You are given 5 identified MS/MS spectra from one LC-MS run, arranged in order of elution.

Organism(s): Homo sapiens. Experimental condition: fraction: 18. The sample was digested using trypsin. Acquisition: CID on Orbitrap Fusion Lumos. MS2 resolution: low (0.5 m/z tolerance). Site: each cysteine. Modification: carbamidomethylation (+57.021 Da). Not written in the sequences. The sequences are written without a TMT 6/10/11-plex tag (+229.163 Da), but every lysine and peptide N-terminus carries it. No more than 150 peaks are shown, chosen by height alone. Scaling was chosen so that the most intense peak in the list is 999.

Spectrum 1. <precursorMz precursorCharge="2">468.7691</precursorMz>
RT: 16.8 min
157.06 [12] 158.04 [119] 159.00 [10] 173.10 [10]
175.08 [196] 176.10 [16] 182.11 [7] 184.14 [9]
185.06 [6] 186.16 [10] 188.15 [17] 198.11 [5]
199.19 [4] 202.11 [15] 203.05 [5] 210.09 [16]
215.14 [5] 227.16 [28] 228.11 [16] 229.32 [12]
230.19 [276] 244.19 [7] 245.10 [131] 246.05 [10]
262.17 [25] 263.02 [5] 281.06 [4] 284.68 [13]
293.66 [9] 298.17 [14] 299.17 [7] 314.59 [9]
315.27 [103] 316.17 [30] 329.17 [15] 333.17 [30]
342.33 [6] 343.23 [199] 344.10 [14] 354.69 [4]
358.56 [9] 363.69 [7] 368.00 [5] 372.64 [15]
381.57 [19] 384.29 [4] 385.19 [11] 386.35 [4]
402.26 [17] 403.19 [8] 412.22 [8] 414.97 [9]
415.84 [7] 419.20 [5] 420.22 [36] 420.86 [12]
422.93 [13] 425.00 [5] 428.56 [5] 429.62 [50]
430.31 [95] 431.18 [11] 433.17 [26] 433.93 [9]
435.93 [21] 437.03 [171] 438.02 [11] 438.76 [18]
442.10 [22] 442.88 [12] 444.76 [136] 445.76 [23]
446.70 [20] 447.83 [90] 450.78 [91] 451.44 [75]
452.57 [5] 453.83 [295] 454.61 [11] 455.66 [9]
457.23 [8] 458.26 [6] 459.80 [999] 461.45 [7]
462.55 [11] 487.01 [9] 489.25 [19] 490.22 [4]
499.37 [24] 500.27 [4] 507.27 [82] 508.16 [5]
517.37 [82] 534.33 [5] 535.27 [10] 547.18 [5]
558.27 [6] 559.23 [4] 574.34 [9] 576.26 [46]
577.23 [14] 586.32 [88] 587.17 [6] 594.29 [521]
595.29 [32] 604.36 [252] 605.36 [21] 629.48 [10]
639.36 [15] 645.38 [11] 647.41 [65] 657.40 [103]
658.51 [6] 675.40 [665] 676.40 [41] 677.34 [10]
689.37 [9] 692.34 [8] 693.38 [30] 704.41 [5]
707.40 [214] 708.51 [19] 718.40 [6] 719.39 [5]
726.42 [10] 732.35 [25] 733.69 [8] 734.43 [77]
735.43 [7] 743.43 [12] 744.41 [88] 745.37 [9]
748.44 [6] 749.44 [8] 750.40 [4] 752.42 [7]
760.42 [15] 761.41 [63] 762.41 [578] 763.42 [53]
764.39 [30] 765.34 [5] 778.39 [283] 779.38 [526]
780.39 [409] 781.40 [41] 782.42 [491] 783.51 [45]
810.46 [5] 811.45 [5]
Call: LSSSASR
Probability correct: 0.99
Other possibilities: -
Formula: C35[13C]4H70N11[15N]O14 | Monoisotopic mass: 935.5239 Da | Precursor error: -0.3 ppm | Protein: YTH domain-containing protein 1 (YTHDC1, Q96MU7)
Explained peaks: 459.80 precursor-H2O 2+ | 675.40 b5 | 762.41 b6 | 594.29 y6 | 604.36 b4 | 343.23 b1 | 175.08 y1 | 245.10 y2-NH3 or y5-H2O 2+ | 158.04 y1-NH3 | 657.40 b5-H2O | 315.27 a1 | 430.31 b2 | 586.32 b4-H2O | 744.41 b6-H2O | 517.37 b3 | 507.27 y5 | 734.43 a6 | 647.41 a5 | 763.42 b6 isotope | 576.26 y6-H2O | 676.40 b5 isotope | 420.22 y4 | 595.29 y6 isotope | 333.17 y3 | 262.17 y2 | 499.37 b3-H2O | 605.36 b4 isotope | 577.23 y6-H2O isotope | 431.18 b2 isotope | 745.37 b6-H2O isotope | 587.17 b4-H2O isotope | 658.51 b5-H2O isotope | 508.16 y5 isotope | 500.27 b3-H2O isotope

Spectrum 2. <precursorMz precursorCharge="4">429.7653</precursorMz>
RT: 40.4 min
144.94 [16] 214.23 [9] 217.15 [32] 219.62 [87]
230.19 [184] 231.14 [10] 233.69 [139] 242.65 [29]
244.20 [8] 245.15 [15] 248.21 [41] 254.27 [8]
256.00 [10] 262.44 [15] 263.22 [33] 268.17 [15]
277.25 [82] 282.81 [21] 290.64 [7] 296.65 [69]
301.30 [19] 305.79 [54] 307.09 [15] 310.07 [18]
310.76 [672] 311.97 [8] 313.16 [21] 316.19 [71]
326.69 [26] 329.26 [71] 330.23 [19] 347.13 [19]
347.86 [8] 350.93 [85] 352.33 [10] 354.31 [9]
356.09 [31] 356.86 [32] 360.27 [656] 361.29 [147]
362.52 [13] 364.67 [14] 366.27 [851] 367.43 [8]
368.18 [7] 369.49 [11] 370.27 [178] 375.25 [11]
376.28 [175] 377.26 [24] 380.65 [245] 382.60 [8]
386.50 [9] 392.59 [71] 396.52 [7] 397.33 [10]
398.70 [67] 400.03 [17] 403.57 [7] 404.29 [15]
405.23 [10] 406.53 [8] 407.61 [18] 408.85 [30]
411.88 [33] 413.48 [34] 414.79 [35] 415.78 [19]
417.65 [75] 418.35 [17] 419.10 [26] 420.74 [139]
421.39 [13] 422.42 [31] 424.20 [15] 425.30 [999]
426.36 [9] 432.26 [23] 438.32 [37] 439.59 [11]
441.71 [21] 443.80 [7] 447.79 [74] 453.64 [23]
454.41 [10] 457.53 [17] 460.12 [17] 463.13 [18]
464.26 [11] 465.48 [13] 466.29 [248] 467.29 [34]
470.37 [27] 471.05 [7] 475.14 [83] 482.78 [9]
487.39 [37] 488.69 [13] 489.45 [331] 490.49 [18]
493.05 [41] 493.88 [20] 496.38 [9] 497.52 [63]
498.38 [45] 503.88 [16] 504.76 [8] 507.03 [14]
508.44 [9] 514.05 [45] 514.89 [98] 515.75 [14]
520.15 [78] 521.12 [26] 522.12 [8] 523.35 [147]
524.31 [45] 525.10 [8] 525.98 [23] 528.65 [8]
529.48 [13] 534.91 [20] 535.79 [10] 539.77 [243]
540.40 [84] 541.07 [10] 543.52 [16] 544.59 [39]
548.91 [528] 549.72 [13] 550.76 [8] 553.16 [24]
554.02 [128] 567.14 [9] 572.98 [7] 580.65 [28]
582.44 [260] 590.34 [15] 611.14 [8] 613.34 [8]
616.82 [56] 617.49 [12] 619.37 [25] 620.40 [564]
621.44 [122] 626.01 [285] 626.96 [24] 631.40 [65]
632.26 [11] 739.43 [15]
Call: VHSGEKPFK
Probability correct: 0.99
Other possibilities: -
Formula: C71[13C]12H133N16[15N]3O19 | Monoisotopic mass: 1715.0339 Da | Precursor error: -1.0 ppm
Explained peaks: 425.30 precursor-H2O 4+ | 366.27 b6 3+ | 310.76 y3 2+ | 620.40 y3 | 548.91 b6 2+ | 489.45 y4 2+ | 626.01 y7 2+ | 582.44 y6 2+ | 466.29 b2 | 370.27 b5 2+ | 376.28 y1 | 523.35 y2 | 233.69 b2 2+ | 554.02 y5 2+ | 621.44 y3 isotope | 277.25 b3 2+ | 329.26 b1 | 524.31 y2 isotope | 438.32 a2 | 467.29 b2 isotope | 377.26 y1 isotope

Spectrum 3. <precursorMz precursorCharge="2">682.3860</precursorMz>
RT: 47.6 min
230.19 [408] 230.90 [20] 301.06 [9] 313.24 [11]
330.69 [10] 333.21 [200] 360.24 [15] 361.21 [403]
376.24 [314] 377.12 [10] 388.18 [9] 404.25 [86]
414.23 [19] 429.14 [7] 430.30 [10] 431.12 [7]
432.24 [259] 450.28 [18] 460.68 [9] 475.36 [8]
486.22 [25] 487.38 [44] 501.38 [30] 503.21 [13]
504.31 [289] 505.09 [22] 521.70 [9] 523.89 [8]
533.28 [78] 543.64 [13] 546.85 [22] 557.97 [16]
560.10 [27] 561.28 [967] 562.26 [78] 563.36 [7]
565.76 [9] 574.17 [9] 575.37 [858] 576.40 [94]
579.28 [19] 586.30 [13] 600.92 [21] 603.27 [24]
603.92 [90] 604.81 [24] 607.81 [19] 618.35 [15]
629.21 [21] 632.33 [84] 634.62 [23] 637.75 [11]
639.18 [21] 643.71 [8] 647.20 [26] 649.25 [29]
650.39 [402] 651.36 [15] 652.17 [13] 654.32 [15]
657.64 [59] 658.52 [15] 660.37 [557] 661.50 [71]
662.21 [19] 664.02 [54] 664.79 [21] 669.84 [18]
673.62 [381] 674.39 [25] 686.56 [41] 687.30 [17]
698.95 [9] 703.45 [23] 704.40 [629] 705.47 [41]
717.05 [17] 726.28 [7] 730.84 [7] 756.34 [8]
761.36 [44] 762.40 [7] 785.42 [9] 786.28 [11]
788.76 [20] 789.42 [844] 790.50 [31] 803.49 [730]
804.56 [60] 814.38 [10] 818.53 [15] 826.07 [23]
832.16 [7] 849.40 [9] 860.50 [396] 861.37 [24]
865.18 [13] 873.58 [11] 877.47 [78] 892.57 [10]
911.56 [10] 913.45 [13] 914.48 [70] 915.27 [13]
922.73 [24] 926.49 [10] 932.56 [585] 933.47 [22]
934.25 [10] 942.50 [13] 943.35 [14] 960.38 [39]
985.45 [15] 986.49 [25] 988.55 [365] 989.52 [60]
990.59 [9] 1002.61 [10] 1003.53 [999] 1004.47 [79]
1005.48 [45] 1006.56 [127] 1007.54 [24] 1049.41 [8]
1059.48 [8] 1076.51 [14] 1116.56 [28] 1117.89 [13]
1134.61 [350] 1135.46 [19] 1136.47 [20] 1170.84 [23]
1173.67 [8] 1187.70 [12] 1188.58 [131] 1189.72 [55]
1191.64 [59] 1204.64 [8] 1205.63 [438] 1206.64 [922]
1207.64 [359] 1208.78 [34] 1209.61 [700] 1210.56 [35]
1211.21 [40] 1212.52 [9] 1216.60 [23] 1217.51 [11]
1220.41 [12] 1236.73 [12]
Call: MAEVEAQK
Probability correct: 0.99
Other possibilities: -
Formula: C53[13C]8H104N12[15N]2O18S | Monoisotopic mass: 1362.7583 Da | Precursor error: -0.6 ppm | Protein: Targeting protein for Xklp2 (TPX2, Q9ULW0)
Explained peaks: 1003.53 y7 | 561.28 b3 | 575.37 y3 | 789.42 b5 | 803.49 y5 | 704.40 y4 | 932.56 y6 | 660.37 b4 | 361.21 b1 | 860.50 b6 | 673.62 precursor-H2O 2+ | 988.55 b7 | 376.24 y1 | 504.31 y2 | 432.24 b2 | 333.21 a1 | 576.40 y3 isotope | 404.25 a2 | 632.33 a4 | 1004.47 y7 isotope | 533.28 a3 | 562.26 b3 isotope | 661.50 b4 isotope | 914.48 y6-H2O | 804.56 y5 isotope | 989.52 b7 isotope | 761.36 a5 | 487.38 y2-NH3 | 705.47 y4 isotope | 790.50 b5 isotope | 986.49 y7-NH3 | 861.37 b6 isotope | 933.47 y6 isotope | 377.12 y1 isotope

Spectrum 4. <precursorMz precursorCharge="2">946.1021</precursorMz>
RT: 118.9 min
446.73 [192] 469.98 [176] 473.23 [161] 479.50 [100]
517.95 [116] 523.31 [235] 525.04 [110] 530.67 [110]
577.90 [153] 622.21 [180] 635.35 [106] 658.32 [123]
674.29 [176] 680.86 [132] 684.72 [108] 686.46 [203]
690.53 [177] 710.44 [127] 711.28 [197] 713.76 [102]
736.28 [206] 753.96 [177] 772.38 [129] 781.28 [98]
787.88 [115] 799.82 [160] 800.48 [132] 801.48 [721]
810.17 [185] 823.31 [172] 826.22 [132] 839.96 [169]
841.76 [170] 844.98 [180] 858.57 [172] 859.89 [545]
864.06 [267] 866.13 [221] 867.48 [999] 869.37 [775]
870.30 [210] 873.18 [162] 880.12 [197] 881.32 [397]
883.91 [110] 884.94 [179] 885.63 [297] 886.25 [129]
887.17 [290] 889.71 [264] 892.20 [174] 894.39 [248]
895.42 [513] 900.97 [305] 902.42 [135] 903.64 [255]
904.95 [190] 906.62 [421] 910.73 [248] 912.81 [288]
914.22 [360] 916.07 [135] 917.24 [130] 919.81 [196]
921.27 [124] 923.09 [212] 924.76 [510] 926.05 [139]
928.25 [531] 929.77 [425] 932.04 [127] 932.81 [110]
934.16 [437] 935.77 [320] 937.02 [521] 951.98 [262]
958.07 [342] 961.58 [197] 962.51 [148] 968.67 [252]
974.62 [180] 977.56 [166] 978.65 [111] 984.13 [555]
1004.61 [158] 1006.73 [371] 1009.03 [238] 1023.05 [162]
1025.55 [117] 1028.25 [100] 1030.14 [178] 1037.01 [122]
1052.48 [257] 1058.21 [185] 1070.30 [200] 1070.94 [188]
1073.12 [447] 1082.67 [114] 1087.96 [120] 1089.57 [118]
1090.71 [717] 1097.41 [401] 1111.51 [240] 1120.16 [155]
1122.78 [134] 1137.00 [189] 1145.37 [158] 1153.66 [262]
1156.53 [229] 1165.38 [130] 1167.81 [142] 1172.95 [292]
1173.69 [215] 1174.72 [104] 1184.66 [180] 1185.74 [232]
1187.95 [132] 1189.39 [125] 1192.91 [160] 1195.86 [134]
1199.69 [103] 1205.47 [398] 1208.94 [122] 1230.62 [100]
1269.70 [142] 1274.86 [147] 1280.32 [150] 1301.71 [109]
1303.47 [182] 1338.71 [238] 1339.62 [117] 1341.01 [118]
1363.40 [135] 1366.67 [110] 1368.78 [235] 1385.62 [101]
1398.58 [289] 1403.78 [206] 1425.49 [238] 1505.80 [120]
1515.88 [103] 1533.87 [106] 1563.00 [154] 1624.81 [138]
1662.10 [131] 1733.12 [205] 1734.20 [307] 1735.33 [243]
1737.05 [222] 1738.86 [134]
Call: VKDILQNVFK
Probability correct: 0.90
Other possibilities: -
Formula: C80[13C]12H154N17[15N]3O21 | Monoisotopic mass: 1890.1911 Da | Precursor error: -0.8 ppm | Protein: ATP-dependent DNA helicase Q1 (RECQL, P46063)
Explained peaks: 801.48 b3 | 1090.71 y7 | 937.02 precursor-H2O 2+ | 1205.47 y8 | 523.31 y2 | 1368.78 b8 | 736.28 y4 | 686.46 b2 | 622.21 y3 | 977.56 y6 | 1563.00 y9 | 1269.70 b7 | 658.32 a2 | 978.65 y6 isotope | 1515.88 b9

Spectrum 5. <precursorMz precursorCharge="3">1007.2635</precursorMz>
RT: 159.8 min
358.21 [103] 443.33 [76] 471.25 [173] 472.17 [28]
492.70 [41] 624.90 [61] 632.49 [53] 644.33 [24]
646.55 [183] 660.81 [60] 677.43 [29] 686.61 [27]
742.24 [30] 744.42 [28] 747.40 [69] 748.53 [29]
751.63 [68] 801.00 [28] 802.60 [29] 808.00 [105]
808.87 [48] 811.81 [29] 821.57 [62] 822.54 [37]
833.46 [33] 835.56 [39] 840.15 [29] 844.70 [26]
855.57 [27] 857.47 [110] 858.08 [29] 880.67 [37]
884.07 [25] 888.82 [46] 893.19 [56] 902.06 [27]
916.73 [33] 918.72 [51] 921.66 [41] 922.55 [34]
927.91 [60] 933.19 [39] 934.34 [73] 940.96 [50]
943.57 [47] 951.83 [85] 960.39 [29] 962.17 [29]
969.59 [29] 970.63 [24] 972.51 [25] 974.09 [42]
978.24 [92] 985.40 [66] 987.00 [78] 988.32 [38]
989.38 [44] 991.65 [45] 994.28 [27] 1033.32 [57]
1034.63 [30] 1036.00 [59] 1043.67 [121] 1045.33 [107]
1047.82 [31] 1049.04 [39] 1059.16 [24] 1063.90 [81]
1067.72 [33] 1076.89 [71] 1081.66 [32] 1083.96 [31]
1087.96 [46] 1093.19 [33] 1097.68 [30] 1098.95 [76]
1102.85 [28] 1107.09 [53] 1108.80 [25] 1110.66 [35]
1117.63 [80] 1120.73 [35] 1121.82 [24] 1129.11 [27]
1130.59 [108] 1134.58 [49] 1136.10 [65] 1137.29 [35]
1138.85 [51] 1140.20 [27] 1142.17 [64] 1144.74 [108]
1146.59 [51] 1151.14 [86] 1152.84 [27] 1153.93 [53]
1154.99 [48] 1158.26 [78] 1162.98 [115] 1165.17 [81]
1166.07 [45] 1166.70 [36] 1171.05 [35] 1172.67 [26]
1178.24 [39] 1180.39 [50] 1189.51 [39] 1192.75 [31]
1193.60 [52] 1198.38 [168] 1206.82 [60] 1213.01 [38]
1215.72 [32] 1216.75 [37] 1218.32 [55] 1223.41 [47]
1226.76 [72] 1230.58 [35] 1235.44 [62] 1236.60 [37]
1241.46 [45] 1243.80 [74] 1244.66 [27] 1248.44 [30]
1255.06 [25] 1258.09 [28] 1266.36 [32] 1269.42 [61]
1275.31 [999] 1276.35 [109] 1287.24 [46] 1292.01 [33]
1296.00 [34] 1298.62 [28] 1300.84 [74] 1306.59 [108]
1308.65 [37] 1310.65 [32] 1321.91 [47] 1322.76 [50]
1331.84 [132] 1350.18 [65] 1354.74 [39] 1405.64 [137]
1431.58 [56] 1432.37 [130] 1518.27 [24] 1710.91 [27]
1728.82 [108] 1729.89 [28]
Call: QIPPAVVKPLIVATEATSNVLGGMR
Probability correct: 0.99
Other possibilities: -
Formula: C130[13C]8H237N33[15N]2O37S | Monoisotopic mass: 3018.7669 Da | Precursor error: +0.6 ppm | Protein: Autophagy-related protein 2 homolog B (ATG2B, Q96BY7)
Explained peaks: 1275.31 y23 2+ | 646.55 b8 2+ | 471.25 b2 | 1405.64 y14 | 1331.84 y24 2+ | 1043.67 y18 2+ or b16 2+ | 857.47 b12 2+ | 1728.82 y17 | 1306.59 y13 | 808.00 b11 2+ or y16-NH3 2+ | 358.21 b1 | 934.34 y9 | 1134.58 y11 | 835.56 b6 | 833.46 y8 | 472.17 b2 isotope | 1729.89 y17 isotope